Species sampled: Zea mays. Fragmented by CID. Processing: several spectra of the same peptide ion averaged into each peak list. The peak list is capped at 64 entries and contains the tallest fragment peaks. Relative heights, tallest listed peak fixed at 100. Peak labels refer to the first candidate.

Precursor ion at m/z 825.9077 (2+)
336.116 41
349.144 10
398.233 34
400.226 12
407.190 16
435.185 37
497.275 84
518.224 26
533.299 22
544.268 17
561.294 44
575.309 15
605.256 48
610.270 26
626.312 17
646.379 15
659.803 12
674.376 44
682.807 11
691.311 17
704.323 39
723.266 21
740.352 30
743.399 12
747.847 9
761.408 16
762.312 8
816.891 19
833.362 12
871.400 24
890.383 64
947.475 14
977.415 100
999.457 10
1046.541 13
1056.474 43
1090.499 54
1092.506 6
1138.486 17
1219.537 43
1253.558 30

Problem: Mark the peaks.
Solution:
* 518.224 = y5
* 605.256 = y6 +S
* 704.323 = y7 +V
* 833.362 = y8 +E
* 890.383 = y9 +G
* 977.415 = y10 +S
* 1090.499 = y11 +L
* 1253.558 = y12 +Y
* 691.311 = y13^2+ +Q
* 747.847 = y14^2+ +L
* 398.233 = b4
* 561.294 = b5 +Y
* 674.376 = b6 +L
* 761.408 = b7 +S
* 947.475 = b9 +GE
* 1046.541 = b10 +V
* 544.268 = b5-17
* 743.399 = b7-18
* 533.299 = a5
* 646.379 = a6
* 816.891 = p-18^2+

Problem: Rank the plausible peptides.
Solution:
- VGLQYLSGEVSGGNDR | confident, 99%